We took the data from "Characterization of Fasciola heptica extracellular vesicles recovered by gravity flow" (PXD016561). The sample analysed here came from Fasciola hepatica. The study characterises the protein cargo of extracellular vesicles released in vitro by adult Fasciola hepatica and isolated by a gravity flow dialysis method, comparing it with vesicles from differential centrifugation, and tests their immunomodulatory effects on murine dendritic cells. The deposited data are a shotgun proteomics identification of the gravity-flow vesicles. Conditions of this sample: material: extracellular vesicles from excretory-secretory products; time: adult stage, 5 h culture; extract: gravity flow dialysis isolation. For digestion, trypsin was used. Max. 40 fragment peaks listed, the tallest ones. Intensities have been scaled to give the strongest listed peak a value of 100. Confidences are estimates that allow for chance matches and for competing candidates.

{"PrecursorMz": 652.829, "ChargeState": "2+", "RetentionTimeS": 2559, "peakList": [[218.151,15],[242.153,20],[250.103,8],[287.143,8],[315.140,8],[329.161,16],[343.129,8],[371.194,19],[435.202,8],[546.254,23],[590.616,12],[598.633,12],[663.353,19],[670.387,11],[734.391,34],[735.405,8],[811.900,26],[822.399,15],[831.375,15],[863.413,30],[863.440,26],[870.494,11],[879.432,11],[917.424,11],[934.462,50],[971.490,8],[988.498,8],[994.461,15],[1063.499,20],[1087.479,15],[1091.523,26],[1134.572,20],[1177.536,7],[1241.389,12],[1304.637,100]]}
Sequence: GLAEAEAM[Oxidation]QAVAK, probability 99%
Modifications: oxidation on M8 | Molecular formula: C54H93N15O20S | Calculated mass: 1303.6442 Da | Matched intensity: 37% | Backbone bonds with an ion: 7 of 12 | Species: Fasciola hepatica
Fragment ions: 934.462: y9+ | 734.391: y7+ | 863.440: y8+ | 1063.499: y10+ | 242.153: b3+ | 1134.572: y11+ | 371.194: b4+ | 663.353: y6+ | 218.151: y2+ | 670.387: y7-CH4SO+ | 917.424: y9-NH3+